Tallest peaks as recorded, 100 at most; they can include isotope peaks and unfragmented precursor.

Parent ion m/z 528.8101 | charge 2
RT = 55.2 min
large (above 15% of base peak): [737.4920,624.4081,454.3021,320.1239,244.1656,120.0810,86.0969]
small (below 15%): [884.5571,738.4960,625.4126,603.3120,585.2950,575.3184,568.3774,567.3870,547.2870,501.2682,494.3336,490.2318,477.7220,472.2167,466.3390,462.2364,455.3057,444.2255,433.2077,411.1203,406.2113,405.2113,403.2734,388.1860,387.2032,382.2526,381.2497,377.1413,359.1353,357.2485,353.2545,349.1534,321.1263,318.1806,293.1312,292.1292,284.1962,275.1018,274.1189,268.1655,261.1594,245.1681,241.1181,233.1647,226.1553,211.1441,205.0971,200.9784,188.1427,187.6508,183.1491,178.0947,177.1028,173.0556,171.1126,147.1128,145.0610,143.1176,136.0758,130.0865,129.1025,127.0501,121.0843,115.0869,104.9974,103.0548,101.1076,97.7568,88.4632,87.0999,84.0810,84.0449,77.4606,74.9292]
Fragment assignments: 84.0810 immonium K-NH3, 86.0969 immonium L/I, 87.0999 immonium L/I 13C, 101.1076 immonium K, 120.0810 immonium F, 121.0843 immonium F 13C, 129.1025 y1-H2O+, 130.0865 y1-NH3+, 143.1176 int LG-CO, 145.0610 a2+, 147.1128 y1+, 171.1126 int LG, 173.0556 b2+, 177.1028 int GF-CO, 183.1491 int IP-CO, 205.0971 int GF, 211.1441 int IP, 226.1553 y2-H2O+, 233.1647 int FL-CO, 244.1656 y2+, 245.1681 y2+ 13C, 261.1594 int FL, 268.1655 int GIP, 284.1962 y5++, 292.1292 a3+, 293.1312 a3+ 13C, 318.1806 int GFL, 320.1239 b3+, 321.1263 b3+ 13C, 357.2485 y3+, 381.2497 int LGIP, 382.2526 int LGIP 13C, 405.2113 a4+, 406.2113 a4+ 13C, 433.2077 b4+, 454.3021 y4+, 455.3057 y4+ 13C, 462.2364 a5+, 472.2167 b5-H2O+, 490.2318 b5+, 567.3870 y5+, 575.3184 a6+, 603.3120 b6+, 624.4081 y6+, 625.4126 y6+ 13C, 737.4920 y7+, 738.4960 y7+ 13C, 884.5571 y8+
Sequence: N[Deamidated]GFLGIPIPK
Conf.: confident
Modifications: deamidation on N1 | Molecular formula: C51H81N11O13 | Calculated mass: 1055.6015 Da | Backbone bonds with an ion: 8 of 9 | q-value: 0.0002 | Measured neutral mass: 1055.606 Da

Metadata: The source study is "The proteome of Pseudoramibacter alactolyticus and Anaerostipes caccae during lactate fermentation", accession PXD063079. Species listed for the study: Anaerostipes caccae and Pseudoramibacter alactolyticus. Conditions of this sample: material: cells; time: mid-exponential phase. Protease: trypsin. Instrument: Q Exactive, HCD.